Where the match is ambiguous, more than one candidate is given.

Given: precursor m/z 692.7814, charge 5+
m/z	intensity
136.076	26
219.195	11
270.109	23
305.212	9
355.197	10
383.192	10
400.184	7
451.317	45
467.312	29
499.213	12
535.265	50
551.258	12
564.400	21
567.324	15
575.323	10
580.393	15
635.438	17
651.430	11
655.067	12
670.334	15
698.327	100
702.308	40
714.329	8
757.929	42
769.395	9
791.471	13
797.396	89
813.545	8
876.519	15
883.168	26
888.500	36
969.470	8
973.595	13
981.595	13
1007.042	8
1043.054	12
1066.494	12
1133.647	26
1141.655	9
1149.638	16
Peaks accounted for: y1+ +K[iTRAQ8plex] = 451.317, y2+ +L = 564.400, y3+ +A = 635.438, y8+ = 1149.638, y8++ = 575.323, y9++ +K[iTRAQ8plex] = 791.471, y11++ +GL = 876.519, y13++ +PL = 981.595, y20+++ = 888.500, b2+ +[iTRAQ8plex]-DD = 535.265, b3+ +Y = 698.327, b4+ +V = 797.396, b7+ +PGD = 1066.494, a3+ = 670.334, int PGD = 270.109, int PGDI = 383.192, int PLGLK[iTRAQ8plex] = 813.545, imm. Y = 136.076, tag ion = 305.212
Peptide: [iTRAQ8plex]-DDYVPGDIGFDPLGLK[iTRAQ8plex]P[Oxidation]SDAQALK[iTRAQ8plex], probability 35%

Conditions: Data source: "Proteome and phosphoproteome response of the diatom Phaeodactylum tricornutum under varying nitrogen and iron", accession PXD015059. The sample derives from Phaeodactylum tricornutum. Sample conditions: material: cells. Peptides were generated by digestion with trypsin. Acquisition instrument: LTQ Orbitrap Velos.